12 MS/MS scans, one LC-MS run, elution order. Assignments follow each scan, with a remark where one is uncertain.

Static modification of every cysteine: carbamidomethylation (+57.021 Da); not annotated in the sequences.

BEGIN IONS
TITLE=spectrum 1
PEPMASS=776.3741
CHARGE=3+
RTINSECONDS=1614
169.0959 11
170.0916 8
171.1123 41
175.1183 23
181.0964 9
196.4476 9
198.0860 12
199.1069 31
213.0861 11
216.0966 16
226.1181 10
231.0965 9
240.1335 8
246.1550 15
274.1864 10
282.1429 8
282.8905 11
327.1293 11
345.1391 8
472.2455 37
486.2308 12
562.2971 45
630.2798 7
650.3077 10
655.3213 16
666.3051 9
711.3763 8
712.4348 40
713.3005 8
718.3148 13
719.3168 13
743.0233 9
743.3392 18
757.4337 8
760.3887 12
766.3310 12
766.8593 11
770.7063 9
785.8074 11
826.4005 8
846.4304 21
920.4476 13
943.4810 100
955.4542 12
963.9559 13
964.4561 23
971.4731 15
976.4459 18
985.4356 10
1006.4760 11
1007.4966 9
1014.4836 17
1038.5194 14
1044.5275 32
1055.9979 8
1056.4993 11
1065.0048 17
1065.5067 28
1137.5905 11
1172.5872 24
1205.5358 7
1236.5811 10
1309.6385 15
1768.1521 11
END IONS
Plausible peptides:
- TPTTSSTDQVHQTPPVSSTEAR, 0.99
Chemical formula: C95H155N29O39 | Error: -1.4 ppm | Residues whose order the peaks leave open: T1-P2, S6-T7, D8-V10, P15-V16, S18-E20
Matched peaks:
171.11,a2
175.12,y1
181.10,b2-H2O
199.11,b2
213.09,internal TE-H2O
231.10,internal TE
246.16,y2
282.14,y5++
327.13,internal TDQ-H2O
345.14,internal TDQ
472.25,y9++
650.31,y6
655.32,y12++
826.40,y15++
846.43,y8
920.45,y17++
943.48,y9
955.45,y18-NH3++
963.96,y18++
964.46,y18++ M+1
1014.48,y19++
1044.53,y10
1056.00,y20-H2O++
1056.50,y20-NH3++
1065.00,y20++
1065.51,y20++ M+1
1172.59,y11
1309.64,y12

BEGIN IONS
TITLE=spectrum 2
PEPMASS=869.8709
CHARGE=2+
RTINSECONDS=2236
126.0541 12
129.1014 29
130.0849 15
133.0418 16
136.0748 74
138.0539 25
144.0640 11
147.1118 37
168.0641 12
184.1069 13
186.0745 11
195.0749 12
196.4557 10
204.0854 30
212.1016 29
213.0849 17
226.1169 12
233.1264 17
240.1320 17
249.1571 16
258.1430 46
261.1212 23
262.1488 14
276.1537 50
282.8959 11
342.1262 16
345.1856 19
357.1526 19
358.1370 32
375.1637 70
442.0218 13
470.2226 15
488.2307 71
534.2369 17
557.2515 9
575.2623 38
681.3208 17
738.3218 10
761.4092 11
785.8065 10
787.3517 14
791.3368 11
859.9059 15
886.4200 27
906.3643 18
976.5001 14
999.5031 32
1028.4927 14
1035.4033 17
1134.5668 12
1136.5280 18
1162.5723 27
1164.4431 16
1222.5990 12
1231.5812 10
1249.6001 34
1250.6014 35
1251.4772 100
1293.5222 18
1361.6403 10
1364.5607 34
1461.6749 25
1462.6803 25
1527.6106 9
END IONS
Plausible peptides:
- NPYISEEDQEEEEK, 0.99
Chemical formula: C72H107N17O33 | Error: +3.2 ppm | Residues whose order the peaks leave open: N1-P2, Q9-E10
Matched peaks:
129.10,y1-H2O
130.08,y1-NH3
136.07,immonium Y
147.11,y1
184.11,a2
195.07,b2-NH3
212.10,b2
233.13,internal PY-CO
258.14,y2-H2O
261.12,internal PY
276.15,y2
357.15,b3-H2O
358.14,b3-NH3
375.16,b3
534.24,y4
791.34,y6
906.36,y7
1035.40,y8
1164.44,y9
1251.48,y10
1364.56,y11
1527.61,y12
Probably co-isolated: TSRPESEVIYSPDEK [z=2] - b3 345.19, y4 488.23, y5 575.26, y6 738.32, b7 787.35, b8 886.42, b9 999.50, b10 1162.57, b11 1249.60, b13 1461.67

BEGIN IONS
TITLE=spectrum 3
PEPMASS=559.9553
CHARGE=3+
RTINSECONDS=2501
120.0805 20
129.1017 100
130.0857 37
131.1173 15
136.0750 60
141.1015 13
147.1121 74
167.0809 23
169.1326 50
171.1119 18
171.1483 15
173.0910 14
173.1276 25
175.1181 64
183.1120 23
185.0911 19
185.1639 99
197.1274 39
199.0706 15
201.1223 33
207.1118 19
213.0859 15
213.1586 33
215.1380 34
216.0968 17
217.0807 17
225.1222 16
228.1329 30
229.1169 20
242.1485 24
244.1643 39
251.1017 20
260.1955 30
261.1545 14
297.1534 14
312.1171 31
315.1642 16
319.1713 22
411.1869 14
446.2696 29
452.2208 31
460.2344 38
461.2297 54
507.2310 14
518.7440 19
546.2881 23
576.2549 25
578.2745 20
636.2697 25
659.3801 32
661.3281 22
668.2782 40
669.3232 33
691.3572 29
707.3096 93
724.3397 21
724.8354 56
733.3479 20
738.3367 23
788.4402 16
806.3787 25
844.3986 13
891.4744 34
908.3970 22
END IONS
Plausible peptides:
- VLQMDTTQERSEIK, 0.90
Chemical formula: C69H120N20O26S | Error: +2.2 ppm | Residues whose order the peaks leave open: V1-L2, M4-D5, T6-E12
Matched peaks:
129.10,y1-H2O
130.09,y1-NH3
147.11,y1
185.16,a2
213.16,b2
260.20,y2
546.29,y9++
669.32,y11++
724.34,y12-H2O++
724.84,y12-NH3++
733.35,y12++
Probably co-isolated: LNSLLTSENK [z=2] - b2 228.13, y2 261.15, b3 315.16, y5 578.27, y6 691.36, y8 891.47

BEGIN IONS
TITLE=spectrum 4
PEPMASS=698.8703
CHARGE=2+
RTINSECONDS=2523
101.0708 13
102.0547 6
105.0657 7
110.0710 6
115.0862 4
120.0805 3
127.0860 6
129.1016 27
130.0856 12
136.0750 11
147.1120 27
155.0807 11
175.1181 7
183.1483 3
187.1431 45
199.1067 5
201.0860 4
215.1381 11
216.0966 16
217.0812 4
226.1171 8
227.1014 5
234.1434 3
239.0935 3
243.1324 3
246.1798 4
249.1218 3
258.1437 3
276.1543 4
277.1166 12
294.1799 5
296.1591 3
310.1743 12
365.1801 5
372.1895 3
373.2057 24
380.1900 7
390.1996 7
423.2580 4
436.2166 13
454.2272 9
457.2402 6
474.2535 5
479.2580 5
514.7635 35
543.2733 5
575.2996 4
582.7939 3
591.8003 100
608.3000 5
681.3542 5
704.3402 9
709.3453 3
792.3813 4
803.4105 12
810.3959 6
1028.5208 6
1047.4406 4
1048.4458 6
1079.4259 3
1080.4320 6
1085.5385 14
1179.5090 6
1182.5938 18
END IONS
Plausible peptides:
- LDPGAVSDVPEAVK, 0.60
Matched peaks:
102.05,immonium E
129.10,y1-H2O
130.09,y1-NH3
147.11,y1
246.18,y2
365.18,b4-H2O
436.22,b5-H2O
454.23,b5

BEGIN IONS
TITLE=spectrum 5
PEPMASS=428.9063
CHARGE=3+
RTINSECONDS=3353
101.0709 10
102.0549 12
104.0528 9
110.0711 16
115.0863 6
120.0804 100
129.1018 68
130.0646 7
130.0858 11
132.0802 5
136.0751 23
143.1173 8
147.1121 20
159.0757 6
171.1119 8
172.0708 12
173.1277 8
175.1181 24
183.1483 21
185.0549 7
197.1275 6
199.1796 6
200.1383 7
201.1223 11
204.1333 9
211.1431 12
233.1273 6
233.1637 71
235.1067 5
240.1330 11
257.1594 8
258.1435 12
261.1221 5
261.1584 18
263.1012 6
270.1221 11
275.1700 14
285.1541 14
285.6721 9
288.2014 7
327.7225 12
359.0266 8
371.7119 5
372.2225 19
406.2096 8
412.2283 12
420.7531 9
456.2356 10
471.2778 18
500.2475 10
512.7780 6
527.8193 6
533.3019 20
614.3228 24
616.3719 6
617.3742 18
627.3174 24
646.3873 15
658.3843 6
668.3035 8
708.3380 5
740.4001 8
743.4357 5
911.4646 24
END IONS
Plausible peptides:
- IFIGNLSQHAGK, 0.99
Chemical formula: C58H93N17O16 | Error: -1.2 ppm | Residues whose order the peaks leave open: I1-F2, G4-N5, S7-Q8
Matched peaks:
101.07,immonium Q
110.07,immonium H
120.08,immonium F
129.10,y1-H2O
130.09,y1-NH3
147.11,y1
204.13,y2
233.16,a2
257.16,y3-H2O
258.14,y3-NH3
261.16,b2
275.17,y3
285.15,internal IGN
412.23,y4
456.24,y9++
512.78,y10++
627.32,y6
658.38,b6
740.40,y7
911.46,y9

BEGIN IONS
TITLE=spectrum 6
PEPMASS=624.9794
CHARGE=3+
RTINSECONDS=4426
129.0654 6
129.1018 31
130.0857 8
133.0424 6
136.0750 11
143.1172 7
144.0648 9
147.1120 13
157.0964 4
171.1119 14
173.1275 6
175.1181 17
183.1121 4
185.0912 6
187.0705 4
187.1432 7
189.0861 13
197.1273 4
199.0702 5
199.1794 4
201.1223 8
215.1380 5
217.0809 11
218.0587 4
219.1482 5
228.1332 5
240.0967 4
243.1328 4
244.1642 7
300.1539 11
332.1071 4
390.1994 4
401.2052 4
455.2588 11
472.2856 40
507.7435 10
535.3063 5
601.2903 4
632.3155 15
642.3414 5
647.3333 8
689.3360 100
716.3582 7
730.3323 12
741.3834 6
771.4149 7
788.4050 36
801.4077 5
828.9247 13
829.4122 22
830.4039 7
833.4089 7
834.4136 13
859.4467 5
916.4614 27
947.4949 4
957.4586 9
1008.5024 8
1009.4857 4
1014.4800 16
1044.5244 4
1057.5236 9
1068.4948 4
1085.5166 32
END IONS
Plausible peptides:
- DTDLREVQGAVGCPSIR, 0.99
Chemical formula: C76H129N25O28S | Error: +0.2 ppm | Residues whose order the peaks leave open: D1-T2, L4-R5, P14-I16
Matched peaks:
129.07,internal GA
129.10,internal VG-CO
133.04,immonium C(cam)
143.12,internal AV-CO
157.10,internal VG
171.11,internal AV
173.13,internal SI-CO
175.12,y1
183.11,internal SI-H2O
185.09,internal PS
189.09,a2
199.07,b2-H2O
201.12,internal SI
217.08,b2
218.06,internal GC
228.13,y4-NH3++
332.11,b3
455.26,y4-NH3
472.29,y4
507.74,b9++
601.29,b5
632.32,y5
689.34,y6
730.33,b6
771.41,y14++
788.41,y7
828.92,y15++
859.45,y8
916.46,y9
957.46,b8
1014.48,b9
1044.52,y10
1057.52,a10
1068.49,b10-NH3
1085.52,b10

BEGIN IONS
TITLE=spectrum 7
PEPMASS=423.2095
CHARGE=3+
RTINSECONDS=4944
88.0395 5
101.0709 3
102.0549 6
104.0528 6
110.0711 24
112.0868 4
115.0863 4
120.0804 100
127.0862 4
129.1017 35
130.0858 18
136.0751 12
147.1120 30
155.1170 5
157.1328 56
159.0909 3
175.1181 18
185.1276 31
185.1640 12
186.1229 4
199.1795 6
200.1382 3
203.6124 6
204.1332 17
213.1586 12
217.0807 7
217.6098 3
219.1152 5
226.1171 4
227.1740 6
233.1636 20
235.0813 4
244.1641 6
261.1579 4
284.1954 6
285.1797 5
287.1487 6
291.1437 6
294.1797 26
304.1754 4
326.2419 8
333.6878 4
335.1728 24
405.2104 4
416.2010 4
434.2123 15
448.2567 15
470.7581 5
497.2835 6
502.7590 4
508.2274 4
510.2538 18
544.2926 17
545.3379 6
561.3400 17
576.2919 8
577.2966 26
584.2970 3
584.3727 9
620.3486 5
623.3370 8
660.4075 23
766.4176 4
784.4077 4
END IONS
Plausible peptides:
- M(ox)VNHFISEFK, 0.90
Chemical formula: C58H86N14O16S | Error: -0.0 ppm | Residues whose order the peaks leave open: M1-F5, S7-E8
Matched peaks:
102.05,immonium E
104.05,immonium M
110.07,immonium H
120.08,immonium F
129.10,y1-H2O
130.09,y1-NH3
147.11,y1
219.12,a2
294.18,y2
405.21,y3-H2O
434.21,b4-CH4SO
510.25,y4
623.34,y5

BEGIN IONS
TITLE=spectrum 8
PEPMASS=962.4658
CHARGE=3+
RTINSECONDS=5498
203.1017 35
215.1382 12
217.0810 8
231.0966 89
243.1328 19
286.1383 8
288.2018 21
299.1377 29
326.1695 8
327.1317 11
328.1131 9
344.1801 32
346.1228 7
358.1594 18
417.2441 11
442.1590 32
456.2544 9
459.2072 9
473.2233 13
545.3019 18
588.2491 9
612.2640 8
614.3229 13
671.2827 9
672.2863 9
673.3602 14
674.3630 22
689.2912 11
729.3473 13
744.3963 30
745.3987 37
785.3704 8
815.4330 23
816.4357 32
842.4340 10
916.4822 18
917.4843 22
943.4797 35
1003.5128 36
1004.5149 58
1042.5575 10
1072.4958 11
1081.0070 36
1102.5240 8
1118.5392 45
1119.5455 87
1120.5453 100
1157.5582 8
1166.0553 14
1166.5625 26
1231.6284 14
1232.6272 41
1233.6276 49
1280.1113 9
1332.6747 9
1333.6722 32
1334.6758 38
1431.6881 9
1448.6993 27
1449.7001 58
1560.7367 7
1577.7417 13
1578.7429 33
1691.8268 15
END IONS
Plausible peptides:
- YYDLGLPYRDQTDDQVTIDSAHATK, 0.90
Chemical formula: C126H189N33O45 | Error: +8.3 ppm | Residues whose order the peaks leave open: P7-Q15, S20-A21, H22-K25
Matched peaks:
299.14,a2
327.13,b2
442.16,b3
456.25,y4
612.26,b5
614.32,y6
729.35,y7
842.43,y8
943.48,y9
1042.56,y10
1072.50,y19-NH3++
1081.01,y19++
1166.06,y21++
1166.56,y21++ M+1
1280.11,y23++

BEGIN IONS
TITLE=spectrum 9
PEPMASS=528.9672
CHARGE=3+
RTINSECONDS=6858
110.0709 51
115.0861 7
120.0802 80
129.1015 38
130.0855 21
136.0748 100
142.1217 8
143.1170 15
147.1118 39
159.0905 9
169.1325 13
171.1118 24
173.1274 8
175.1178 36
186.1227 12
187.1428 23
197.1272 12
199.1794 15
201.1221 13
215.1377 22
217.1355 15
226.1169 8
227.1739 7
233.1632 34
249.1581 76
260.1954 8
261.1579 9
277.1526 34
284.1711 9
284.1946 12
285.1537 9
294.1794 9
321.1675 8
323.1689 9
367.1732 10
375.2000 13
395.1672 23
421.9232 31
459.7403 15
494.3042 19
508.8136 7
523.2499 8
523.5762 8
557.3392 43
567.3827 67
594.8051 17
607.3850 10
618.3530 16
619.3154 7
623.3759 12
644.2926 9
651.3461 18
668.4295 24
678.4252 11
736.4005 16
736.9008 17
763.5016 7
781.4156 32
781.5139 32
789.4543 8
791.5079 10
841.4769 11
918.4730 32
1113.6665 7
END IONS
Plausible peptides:
- IGILGNVHYTLTGAR, 0.99
Chemical formula: C71H117N21O20 | Error: +0.9 ppm | Residues whose order the peaks leave open: G5-V7, T10-A14
Matched peaks:
110.07,immonium H
136.07,immonium Y
143.12,a2
171.11,b2
175.12,y1
284.19,b3
285.15,internal LGN
459.74,y8++
594.81,y11++
618.35,y6
651.35,y12++
736.40,y14++
736.90,y14++ M+1
781.42,y7
918.47,y8
Probably co-isolated: FINVPPQIALPLHK [z=3] - y1 147.11, b2 261.16, y2 284.17, b3 375.20, y4 494.30, y5 607.39, y6 678.43, y7 791.51, y10 1113.67

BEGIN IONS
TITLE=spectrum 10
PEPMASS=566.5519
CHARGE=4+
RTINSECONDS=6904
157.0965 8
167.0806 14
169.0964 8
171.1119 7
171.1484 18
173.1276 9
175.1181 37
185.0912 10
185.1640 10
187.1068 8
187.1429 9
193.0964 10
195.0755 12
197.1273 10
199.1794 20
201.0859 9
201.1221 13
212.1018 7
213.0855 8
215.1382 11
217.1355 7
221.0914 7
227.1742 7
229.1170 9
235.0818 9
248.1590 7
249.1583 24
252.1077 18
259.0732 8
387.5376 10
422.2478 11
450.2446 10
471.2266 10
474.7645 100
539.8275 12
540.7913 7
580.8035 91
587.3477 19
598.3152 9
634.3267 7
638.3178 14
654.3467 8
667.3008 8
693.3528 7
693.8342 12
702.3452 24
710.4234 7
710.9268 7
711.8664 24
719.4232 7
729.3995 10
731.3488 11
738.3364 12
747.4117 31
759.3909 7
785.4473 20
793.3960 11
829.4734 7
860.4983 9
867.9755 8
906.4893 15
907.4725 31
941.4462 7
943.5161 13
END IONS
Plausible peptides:
- VVNHPSLIQDPDVREFLER, 0.99
Chemical formula: C100H159N29O31 | Error: +1.2 ppm | Residues whose order the peaks leave open: V1-H4, P5-S6, P11-D12, V13-R14, E15-E18
Matched peaks:
157.10,internal PS-CO
167.08,internal PS-H2O
171.15,a2
173.13,internal SL-CO
175.12,y1
185.09,internal PS
199.18,internal LI-CO
201.12,internal SL
213.09,internal DP
227.17,internal LI
252.11,internal NH
387.54,y9+++
422.25,a4
450.24,b4
474.76,y7++
580.80,y9++
634.33,b6
638.32,y10++
654.35,internal PSLIQD
693.35,y5
693.83,y11-NH3++
702.35,y11++
729.40,b7-H2O
747.41,b7
860.50,b8
907.47,y15++

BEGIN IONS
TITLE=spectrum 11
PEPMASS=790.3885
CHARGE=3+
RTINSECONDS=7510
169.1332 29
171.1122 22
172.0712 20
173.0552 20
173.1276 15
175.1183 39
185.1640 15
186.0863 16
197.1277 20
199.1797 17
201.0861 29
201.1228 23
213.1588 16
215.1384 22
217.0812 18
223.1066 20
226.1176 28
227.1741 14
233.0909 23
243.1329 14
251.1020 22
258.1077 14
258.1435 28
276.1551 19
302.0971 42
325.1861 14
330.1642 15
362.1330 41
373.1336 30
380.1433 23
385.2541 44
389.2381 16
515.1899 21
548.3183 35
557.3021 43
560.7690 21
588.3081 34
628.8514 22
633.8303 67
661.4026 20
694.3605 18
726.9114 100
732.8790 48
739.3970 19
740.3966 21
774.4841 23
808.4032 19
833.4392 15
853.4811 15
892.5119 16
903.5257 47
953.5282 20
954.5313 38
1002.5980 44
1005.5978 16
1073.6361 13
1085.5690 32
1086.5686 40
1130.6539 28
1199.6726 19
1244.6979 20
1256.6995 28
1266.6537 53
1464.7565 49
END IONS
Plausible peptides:
- DGEAFGQSLPTPFTLNHPEVGR, 0.90
Chemical formula: C105H157N29O34 | Error: -0.5 ppm | Residues whose order the peaks leave open: D1-G2, F5-L9, P10-T11, P12-L15, P18-G21
Matched peaks:
173.06,b2
175.12,y1
258.11,internal GEA
302.10,b3
373.13,b4
557.30,y5
633.83,y11++
694.36,y6
732.88,y13++
808.40,y7
1266.65,y11
1464.76,y13

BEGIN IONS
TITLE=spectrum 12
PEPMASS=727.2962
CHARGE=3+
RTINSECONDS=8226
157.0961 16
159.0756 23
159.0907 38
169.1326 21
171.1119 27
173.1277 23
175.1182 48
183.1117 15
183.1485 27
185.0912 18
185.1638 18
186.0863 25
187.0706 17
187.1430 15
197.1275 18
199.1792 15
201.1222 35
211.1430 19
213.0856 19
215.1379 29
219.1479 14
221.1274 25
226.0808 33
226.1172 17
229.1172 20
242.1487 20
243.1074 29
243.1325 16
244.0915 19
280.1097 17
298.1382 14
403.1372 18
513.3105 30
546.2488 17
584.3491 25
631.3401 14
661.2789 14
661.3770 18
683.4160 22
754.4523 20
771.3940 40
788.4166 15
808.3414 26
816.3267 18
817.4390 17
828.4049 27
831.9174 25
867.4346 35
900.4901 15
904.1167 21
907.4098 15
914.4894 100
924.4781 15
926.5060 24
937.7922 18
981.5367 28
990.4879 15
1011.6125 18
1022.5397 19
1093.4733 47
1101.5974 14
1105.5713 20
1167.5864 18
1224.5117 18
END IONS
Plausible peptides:
- NQCFGGEYMGEVFDHMMK, 0.90
Chemical formula: C93H134N24O29S4 | Error: +1.7 ppm | Residues whose order the peaks leave open: N1-Q2, F4-Y8, G10-E11, H15-K18
Matched peaks:
226.08,b2-NH3
243.11,b2
403.14,b3
546.25,y4
661.28,y5
808.34,y6
907.41,y7
1093.47,y9
1224.51,y10

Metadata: The sample comes from Sparus aurata. The sample: material: skin mucus; treatment: hypoxia. The protein sample was treated with trypsin for digestion. MS used: Q Exactive.